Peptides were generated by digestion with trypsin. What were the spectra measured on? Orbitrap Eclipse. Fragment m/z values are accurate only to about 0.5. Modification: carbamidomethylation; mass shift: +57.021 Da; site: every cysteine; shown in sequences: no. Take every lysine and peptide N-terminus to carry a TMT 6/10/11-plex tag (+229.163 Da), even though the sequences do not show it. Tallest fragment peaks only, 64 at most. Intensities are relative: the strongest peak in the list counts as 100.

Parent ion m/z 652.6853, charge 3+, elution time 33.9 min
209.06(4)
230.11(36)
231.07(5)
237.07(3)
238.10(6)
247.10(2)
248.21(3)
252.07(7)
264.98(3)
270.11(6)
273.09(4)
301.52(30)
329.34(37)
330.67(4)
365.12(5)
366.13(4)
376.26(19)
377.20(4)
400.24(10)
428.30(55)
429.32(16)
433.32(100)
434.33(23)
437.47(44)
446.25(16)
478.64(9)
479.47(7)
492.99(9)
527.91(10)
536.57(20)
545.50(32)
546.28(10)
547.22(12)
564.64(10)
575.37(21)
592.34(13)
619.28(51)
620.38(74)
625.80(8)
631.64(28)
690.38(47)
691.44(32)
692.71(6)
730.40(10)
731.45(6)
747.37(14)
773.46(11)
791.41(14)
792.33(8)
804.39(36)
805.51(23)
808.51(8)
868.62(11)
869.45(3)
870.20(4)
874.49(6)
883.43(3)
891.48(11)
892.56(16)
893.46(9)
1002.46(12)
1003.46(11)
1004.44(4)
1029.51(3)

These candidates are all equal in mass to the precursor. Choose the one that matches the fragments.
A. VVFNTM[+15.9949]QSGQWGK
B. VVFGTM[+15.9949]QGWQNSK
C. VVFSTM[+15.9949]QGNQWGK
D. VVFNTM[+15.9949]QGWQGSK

Answer: A
The b and y ions that match come to 11 for A, 7 for B, 8 for C and 7 for D.

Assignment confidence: secure
Ions assigned:
329.34,b1
376.26,y1
377.20,y1 isotope
400.24,a2
428.30,b2
429.32,b2 isotope
433.32,y2
434.33,y2 isotope
446.25,y6++
575.37,b3
619.28,y3
730.40,y4-NH3
731.45,y4-NH3 isotope
747.37,y4
773.46,b5-NH3
804.39,y5
805.51,y5 isotope
874.49,y6-NH3
891.48,y6
1002.46,y7-NH3